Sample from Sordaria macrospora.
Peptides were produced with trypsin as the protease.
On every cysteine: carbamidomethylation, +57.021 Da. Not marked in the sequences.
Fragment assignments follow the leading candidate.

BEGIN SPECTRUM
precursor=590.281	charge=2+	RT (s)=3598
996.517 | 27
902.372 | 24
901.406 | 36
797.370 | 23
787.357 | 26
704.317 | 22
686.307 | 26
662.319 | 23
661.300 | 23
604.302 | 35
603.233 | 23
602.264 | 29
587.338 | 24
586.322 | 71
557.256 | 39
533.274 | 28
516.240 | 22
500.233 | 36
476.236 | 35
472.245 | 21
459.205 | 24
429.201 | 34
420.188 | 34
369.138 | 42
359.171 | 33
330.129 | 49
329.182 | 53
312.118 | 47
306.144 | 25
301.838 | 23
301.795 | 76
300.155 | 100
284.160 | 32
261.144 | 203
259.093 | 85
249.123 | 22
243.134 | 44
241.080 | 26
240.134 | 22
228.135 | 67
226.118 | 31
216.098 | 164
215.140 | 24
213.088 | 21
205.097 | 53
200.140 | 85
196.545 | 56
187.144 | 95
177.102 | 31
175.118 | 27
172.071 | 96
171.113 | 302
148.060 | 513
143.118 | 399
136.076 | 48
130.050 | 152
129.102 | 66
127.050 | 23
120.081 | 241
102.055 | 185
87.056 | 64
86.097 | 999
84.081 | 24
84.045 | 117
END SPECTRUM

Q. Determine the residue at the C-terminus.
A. E, that is, glutamate.

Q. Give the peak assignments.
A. immonium E-H2O at 84.045 | immonium L/I at 86.097 | immonium N at 87.056 | immonium E at 102.055 | immonium F at 120.081 | y1-H2O at 130.050 | a2 at 143.118 | y1 at 148.060 | b2 at 171.113 | internal-GF-CO at 177.102 | internal-NI-CO at 200.140 | internal-GF at 205.097 | internal-TN at 216.098 | internal-NI at 228.135 | internal-EE-H2O at 241.080 | y2-H2O at 243.134 | internal-FT at 249.123 | internal-EE at 259.093 | y2 at 261.144 | b3 at 300.155 | internal-GFT at 306.144 | internal-EEA-H2O at 312.118 | internal-TNI at 329.182 | internal-EEA at 330.129 | internal-GFTN at 420.188 | b4 at 429.201 | y4-NH3 at 459.205 | y4 at 476.236 | b5 at 500.233 | b6 at 557.256 | y6-H2O at 662.319 | b7-H2O at 686.307 | b7 at 704.317 | b8-H2O at 787.357 | b9-H2O at 901.406

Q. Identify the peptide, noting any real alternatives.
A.
- GLEEAGFTNIE, 99%

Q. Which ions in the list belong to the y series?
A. y1, y2 and y4.